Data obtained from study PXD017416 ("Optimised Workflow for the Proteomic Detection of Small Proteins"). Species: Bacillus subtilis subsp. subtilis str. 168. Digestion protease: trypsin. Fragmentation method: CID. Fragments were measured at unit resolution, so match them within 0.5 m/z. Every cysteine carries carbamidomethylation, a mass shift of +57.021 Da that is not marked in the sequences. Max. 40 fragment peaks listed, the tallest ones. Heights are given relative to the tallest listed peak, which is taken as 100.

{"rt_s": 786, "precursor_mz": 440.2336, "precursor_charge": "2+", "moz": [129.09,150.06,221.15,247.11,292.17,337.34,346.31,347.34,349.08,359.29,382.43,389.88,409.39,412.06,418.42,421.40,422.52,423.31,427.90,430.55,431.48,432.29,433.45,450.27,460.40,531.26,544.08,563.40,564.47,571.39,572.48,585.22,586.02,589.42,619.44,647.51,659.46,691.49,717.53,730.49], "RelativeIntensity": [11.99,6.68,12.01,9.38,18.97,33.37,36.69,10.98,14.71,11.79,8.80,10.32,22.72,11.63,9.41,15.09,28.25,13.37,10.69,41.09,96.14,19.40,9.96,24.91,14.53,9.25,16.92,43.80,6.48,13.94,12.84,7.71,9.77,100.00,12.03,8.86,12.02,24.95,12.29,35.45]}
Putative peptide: TSQITKAM
Estimated probability: 0.99
Runners-up: n/a
Intensity explained: 38%; Backbone bonds with an ion: 7 of 7; Protein's organism: Bacillus subtilis; Precursor neutral mass: 878.453 Da; Peptide ends: one end was not made by the enzyme; Stretches of unproven order: none
Labelled peaks: y1 150.06; y2 221.15; y6²⁺ 346.31; y7²⁺ 389.88; parent-H2O²⁺ 431.48; y4 450.27; b5 531.26; y5 563.40; y5 iso1 564.47; b6 659.46; y6 691.49; b7 730.49